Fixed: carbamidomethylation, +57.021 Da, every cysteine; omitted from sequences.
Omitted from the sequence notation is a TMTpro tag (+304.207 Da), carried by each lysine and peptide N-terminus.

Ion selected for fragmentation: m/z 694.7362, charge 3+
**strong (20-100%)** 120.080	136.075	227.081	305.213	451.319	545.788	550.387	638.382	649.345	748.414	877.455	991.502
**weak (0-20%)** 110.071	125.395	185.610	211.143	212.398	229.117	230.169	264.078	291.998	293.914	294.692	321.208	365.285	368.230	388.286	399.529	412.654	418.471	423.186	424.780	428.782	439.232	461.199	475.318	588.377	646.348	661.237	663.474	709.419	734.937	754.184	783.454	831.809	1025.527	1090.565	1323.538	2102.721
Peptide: ESQVENVIDTIVK (high, 99%)
Modifications: only the fixed ones; Elemental formula: C79[13C]14H158N18[15N]4O30; Theoretical neutral mass: 2081.1865 Da; Matched intensity: 36%; Cleavage: one end was not made by the enzyme; Order not fixed by the main ion series: E1-Q3, I8-T10
Fragment ions: 305.213: cleaved tag, 451.319: y1, 550.387: y2, 649.345: b3, 663.474: y3, 748.414: b4, 877.455: b5, 991.502: b6, 1090.565: b7

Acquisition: The protein sample was treated with trypsin for digestion. Instrument | Orbitrap Exploris 480. Peaks come from MaxQuant's processed lists, in which most multiply charged fragments are given as 1+.